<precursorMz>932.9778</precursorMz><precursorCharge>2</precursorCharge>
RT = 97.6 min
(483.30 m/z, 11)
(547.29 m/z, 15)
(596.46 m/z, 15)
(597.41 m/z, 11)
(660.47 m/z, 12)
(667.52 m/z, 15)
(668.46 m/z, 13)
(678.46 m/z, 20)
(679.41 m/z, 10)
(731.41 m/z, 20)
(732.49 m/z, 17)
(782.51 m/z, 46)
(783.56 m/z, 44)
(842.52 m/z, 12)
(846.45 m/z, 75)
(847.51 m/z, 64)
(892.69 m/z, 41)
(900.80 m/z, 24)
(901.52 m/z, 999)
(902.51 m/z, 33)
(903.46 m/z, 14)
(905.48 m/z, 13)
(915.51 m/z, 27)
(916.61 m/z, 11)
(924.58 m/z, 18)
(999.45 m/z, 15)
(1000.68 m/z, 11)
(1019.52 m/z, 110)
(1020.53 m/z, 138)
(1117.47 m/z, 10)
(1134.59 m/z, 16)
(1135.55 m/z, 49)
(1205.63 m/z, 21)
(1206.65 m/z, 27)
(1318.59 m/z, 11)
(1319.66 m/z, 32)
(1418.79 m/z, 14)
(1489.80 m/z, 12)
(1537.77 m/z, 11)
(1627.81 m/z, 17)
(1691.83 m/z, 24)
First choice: [+229.1629]-M[+15.9949]AVLAN[+0.9840]GVMNSLQDR
Estimated confidence: fairly high, 90%
Mods: a TMT 6/10/11-plex tag on the N-terminus, oxidation on M1 and deamidation on N6
Calculated monoisotopic mass: 1863.9386 Da
Precursor mass error: +1.3 ppm
Cleavages seen: 2 of 14
From protein: ADP-ribosylation factor GTPase-activating protein 2 (ARFGAP2, Q8N6H7)
Protein positions: 503-517
Observed mass: 1863.941 Da
Residues the ladder does not order: M1-L4, A5-N6, G7-R15
Fragment ions:
y9: 1019.52
y11: 1205.63

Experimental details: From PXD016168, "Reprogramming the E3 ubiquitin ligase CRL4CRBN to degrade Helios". The sample comes from Homo sapiens. The sample: run type: fraction series; strain: Jurkat; material: cells; health: T-cell acute lymphoblastic leukemia cell line; time: 4 hours; tmt channels: vehicle (DMSO) x3, ALV1 1 µM, ALV2 1 µM; fraction: 7. For digestion, trypsin was used. Mass spectrometer Orbitrap Fusion Lumos, fragmentation CID. Fragments were measured at unit resolution, so match them within 0.5 m/z.